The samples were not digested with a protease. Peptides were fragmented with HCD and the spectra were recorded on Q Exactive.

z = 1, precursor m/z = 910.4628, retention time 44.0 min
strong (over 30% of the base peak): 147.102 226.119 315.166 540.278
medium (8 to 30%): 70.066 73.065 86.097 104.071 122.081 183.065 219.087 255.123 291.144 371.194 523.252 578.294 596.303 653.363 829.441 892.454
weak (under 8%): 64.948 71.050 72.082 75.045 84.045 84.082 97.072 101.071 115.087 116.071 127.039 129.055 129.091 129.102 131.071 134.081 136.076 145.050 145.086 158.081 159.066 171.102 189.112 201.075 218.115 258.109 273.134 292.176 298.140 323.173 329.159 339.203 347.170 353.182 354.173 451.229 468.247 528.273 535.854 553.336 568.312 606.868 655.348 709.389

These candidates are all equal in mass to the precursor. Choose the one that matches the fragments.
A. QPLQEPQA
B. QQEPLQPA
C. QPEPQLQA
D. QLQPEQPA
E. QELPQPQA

Answer: E

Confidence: 99%
Marked peaks: imm. P (70.066), imm. E-H2O (84.045), imm. L/I (86.097), a1 (101.071), y2 (218.115), int(PQ) (226.119), b2 (258.109), y3 (315.166), int(PQP) (323.173), int(LPQ) (339.203), b3 (371.194), int(PQPQ) (451.229), b4 (468.247), y5-NH3 (523.252), y5 (540.278), a5 (568.312), b5-H2O (578.294), b5 (596.303), y6 (653.363), precursor-H2O (892.454)